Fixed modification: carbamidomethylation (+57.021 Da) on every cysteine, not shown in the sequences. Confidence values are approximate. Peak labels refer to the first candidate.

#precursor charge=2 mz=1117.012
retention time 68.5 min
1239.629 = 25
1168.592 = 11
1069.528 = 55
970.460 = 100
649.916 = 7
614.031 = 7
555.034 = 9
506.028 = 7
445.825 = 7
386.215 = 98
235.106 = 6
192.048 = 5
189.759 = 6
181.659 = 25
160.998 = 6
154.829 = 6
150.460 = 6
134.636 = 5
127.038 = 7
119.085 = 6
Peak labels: 386.22 (y4); 970.46 (y10); 1069.53 (y11 +V); 1168.59 (y12 +V); 1239.63 (y13 +A); 235.11 (b2 +AY)
What it could be:
- AYADAGADCVAVVPATAEDPGGR	0.90
Elemental formula: C93H145N27O35S | Theoretical neutral mass: 2232.0117 Da | Intensity explained: 73% | Cleavages seen: 6 of 22 | From protein: Hypothetical oxidoreductase (Rv3093c, O05772) | Order not shown by the fragments: A1-Y2, A3-V10, P14-D19, P20-R23

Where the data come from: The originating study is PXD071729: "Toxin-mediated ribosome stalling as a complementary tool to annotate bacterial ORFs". Taxonomy: Mycobacterium tuberculosis H37Rv. Cultures induced with anhydrotetracycline 36 h, labelled with azidohomoalanine 12 h; newly synthesized proteins captured on alkyne click-chemistry resin, on-column trypsin digestion; label-free LC-MS/MS on Orbitrap Eclipse. The peptides result from digestion with trypsin. Measurements were performed with Orbitrap Eclipse as the instrument.